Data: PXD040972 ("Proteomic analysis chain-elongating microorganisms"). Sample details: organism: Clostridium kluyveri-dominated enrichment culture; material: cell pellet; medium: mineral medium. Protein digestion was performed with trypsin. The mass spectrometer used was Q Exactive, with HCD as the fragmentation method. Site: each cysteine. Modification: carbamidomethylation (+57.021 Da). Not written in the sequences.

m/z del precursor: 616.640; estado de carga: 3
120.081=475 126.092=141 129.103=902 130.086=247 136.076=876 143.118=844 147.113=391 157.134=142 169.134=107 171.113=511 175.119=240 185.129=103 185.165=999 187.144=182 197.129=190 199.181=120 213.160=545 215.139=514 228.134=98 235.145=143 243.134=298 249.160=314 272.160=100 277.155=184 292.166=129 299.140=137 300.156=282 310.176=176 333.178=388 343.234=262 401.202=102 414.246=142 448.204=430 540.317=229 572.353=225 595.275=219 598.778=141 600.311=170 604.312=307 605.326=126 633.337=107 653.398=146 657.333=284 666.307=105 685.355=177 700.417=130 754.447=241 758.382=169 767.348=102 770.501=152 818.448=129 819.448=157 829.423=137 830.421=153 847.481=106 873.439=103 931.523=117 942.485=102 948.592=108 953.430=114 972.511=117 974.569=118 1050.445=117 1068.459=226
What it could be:
1. VIIYYKDDATAFN(+0.98)GEK, almost certain, 99%
Elemental formula: C85H126N18O28
Theoretical neutral mass: 1846.8989 Da
Bond coverage: 10 of 15
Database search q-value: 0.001
Measured neutral mass: 1846.898 Da
Stretches of unproven order: V1-I2, I3-Y5, D8-A9, G14-E15
Matched peaks:
- imm F, 120.081
- y_1-H2O, 129.103
- y_1-NH3, 130.086
- imm Y, 136.076
- y_1, 147.113
- a_2, 185.165
- b_2, 213.160
- y_3, 333.178
- y_4, 448.204
- y_5, 595.275
- y_11++, 598.778
- y_6, 666.307
- b_13++, 758.382
- y_7, 767.348
- y_9, 953.430
- y_10-H2O, 1050.445
- y_10, 1068.459